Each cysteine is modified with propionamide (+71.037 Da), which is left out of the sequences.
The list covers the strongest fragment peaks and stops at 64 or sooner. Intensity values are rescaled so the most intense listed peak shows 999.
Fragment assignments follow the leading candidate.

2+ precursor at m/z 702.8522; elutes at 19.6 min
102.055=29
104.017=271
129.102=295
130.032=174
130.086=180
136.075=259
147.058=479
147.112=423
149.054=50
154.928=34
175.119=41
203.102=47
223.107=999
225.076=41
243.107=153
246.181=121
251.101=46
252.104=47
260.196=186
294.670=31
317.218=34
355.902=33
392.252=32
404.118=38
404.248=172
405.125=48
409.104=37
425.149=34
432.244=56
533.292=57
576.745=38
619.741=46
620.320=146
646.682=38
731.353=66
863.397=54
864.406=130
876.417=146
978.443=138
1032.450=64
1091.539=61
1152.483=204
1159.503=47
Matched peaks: 147.11 = y1, 246.18 = y2, 317.22 = y3, 404.25 = y4, 876.42 = y8, 1091.54 = y10, 243.11 = b3, 1159.50 = b12, 129.10 = y1-H2O, 130.09 = y1-NH3, 102.06 = immonium E
Assignment: AGNASKDEIDSAVK (0.99)
Modifications: none; Formula: C57H97N17O24; Calculated mass: 1403.6892 Da; Precursor mass error: +0.4 ppm; Cleavages seen: 7 of 13; From protein: Tryptophan--tRNA ligase, cytoplasmic (WARS1, P23381)
Probable co-eluting peptide: SYCNDQSTGDIK/2 at m/z 701.30, with 251.10 = b2, 260.20 = y2, 425.15 = b3, 432.24 = y4, 533.29 = y5, 620.32 = y6

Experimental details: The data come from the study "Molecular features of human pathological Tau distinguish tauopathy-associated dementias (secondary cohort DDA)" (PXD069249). The analysed material came from Homo sapiens. Sample conditions: material: brain tissue, Brodmann area 39; extract: sarkosyl-insoluble fraction; clinical group: progressive supranuclear palsy. Cleavage enzyme: trypsin. Fragmentation: HCD; instrument: Q Exactive HF.